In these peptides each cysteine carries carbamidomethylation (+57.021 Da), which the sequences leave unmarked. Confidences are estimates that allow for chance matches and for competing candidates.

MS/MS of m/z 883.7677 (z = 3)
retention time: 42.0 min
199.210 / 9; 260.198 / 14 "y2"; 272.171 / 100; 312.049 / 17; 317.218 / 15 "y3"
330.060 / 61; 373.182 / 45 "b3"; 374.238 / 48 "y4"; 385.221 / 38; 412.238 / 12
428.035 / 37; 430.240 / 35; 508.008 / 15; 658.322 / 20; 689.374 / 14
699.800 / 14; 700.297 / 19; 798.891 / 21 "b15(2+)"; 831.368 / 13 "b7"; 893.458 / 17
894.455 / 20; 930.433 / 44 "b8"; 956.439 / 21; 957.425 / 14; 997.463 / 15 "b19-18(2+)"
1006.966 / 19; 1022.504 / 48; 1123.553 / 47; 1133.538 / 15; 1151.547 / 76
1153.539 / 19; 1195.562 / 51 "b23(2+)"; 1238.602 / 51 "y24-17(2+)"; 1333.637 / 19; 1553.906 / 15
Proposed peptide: RTDEQNSVPALGRGDNAETYTGGLK (90%)
Precursor error: +0.8 ppm
Explained intensity: 31%
Bonds covered: 7 of 24
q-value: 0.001
Residues whose order the peaks leave open: R1-D3, E4-S7, P9-D15, N16-T21, L24-K25

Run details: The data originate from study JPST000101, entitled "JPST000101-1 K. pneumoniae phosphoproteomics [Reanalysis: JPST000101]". In terms of species, the sample is from Klebsiella pneumoniae. Experimental condition: extract: phosphopeptide enrichment. Digest: trypsin. The spectra were recorded on TripleTOF 5600.